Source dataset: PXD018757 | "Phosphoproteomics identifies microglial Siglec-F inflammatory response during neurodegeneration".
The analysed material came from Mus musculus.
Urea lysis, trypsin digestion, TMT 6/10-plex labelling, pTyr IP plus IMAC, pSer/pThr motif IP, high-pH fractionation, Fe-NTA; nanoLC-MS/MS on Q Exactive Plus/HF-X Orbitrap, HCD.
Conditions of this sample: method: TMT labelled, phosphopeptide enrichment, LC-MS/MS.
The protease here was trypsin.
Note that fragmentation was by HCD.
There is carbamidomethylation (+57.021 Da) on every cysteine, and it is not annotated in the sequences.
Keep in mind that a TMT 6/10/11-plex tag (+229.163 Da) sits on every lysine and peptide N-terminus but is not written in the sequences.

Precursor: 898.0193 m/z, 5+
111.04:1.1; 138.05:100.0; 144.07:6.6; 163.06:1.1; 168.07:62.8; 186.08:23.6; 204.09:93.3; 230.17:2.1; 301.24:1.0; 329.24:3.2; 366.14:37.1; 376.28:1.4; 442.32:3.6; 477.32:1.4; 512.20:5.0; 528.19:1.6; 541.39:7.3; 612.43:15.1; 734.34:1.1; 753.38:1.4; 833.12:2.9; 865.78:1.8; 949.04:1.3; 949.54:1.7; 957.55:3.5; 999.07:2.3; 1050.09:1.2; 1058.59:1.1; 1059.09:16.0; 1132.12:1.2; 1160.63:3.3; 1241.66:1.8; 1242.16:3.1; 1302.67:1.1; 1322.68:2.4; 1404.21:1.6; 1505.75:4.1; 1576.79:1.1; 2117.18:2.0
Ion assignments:
138.05	ox HexNAc fragment
204.09	ox HexNAc
168.07	ox HexNAc-2H2O
366.14	ox HexHexNAc
186.08	ox HexNAc-H2O
1059.09	Y1^2+
612.43	b4
541.39	b3
144.07	ox HexNAc fragment
512.20	ox HexHexNAcFuc
442.32	b2
957.55	Y0^2+
1160.63	Y2^2+
329.24	b1
1242.16	Y3^2+ isotope
1322.68	Y4^2+
230.17	cleaved tag
2117.18	Y1
1241.66	Y3^2+
528.19	ox Hex2HexNAc
376.28	y1
477.32	y2
1132.12	Y1+Fuc^2+
1302.67	y10
301.24	a1
Candidates:
- VLVAPPSEEANTTK carrying about 2571 Da of N-glycan of unsettled composition, taking the precursor as the M+1 isotope peak - good